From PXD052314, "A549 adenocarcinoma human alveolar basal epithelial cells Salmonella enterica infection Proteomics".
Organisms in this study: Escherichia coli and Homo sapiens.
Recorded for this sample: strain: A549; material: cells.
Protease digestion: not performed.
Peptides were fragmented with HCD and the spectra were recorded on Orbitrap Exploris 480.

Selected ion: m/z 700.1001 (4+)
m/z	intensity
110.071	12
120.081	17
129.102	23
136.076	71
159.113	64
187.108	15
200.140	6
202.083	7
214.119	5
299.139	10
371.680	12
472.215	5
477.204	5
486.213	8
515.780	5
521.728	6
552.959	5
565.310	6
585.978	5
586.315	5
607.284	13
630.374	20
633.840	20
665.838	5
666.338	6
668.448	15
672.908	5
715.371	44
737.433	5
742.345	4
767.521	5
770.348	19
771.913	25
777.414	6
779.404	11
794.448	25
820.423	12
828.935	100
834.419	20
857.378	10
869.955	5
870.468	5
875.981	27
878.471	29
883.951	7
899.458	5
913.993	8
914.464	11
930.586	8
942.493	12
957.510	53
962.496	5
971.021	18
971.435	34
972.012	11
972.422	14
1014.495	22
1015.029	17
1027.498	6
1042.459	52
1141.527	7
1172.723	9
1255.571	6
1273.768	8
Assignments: imm. H 110.071, imm. Y 136.076, int. SGG 202.083, int. VN 214.119, b9-H2O++ 477.204, b9++ 486.213, y8++ 515.780, b10++ 521.728, y13+++ 552.959, y9++ 565.310, y14+++ 585.978, y14+++ M+1 586.315, b5+ 607.284, y5+ 630.374, y10++ 633.840, y11++ 715.371, b20+++ 742.345, b6+ 770.348, y12++ 771.913, y13-NH3++ 820.423, y13++ 828.935, b7+ 857.378, y14-NH3++ 869.955, y14++ 878.471, y23+++ 899.458, y15++ 913.993, y16++ 942.493, y17++ 971.021, b9+ 971.435, b10+ 1042.459, b11+ 1141.527, b12+ 1255.571
Putative IDs:
  TYRDAYSGGAVNLYHVREDGWIRV - near certain, 99%
Modified residues: none
Formula: C125H185N37O37
Calculated monoisotopic mass: 2796.3732 Da
Error: -0.7 ppm
Cleavages seen: 15 of 23
Source protein: Proteasome subunit beta type-5 (PSMB5, P28074)
Organism: Homo sapiens